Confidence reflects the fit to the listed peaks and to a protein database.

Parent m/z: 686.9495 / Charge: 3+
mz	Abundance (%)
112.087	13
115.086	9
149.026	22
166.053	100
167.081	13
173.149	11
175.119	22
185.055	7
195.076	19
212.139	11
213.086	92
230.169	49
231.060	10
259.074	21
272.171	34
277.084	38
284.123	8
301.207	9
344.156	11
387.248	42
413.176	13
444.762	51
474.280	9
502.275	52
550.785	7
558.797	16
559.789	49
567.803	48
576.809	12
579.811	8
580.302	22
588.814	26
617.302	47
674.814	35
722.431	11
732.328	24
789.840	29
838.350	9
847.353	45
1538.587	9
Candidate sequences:
* (+229.16)-AK(+229.16)DDDDDDDDDAEM(+15.99) (confidence 0.99)
PTMs: a TMT 6/10/11-plex tag on the N-terminus, a TMT 6/10/11-plex tag on K2 and oxidation on M14
Theoretical neutral mass: 2057.8261 Da
Bonds covered: 11 of 13
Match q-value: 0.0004
Protein's organism: Homo sapiens
Precursor neutral mass: 2057.827 Da
Order not shown by the fragments: K2-D3, A12-E13
Peaks accounted for:
y1	166.053
b1	301.207
b3++	387.248
b4++	444.762
b5++	502.275
b6++	559.789
b7++	617.302
b8++	674.814
b9++	732.328
b10++	789.840
b11++	847.353
y2-H2O	277.084
b6-H2O++	550.785
b11-H2O++	838.350
internal DD	231.060
intact tag	230.169

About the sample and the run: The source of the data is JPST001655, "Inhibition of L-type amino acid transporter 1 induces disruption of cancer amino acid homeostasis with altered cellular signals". This one is from Homo sapiens. Peptides were generated by digestion with trypsin. Data were collected on Q Exactive.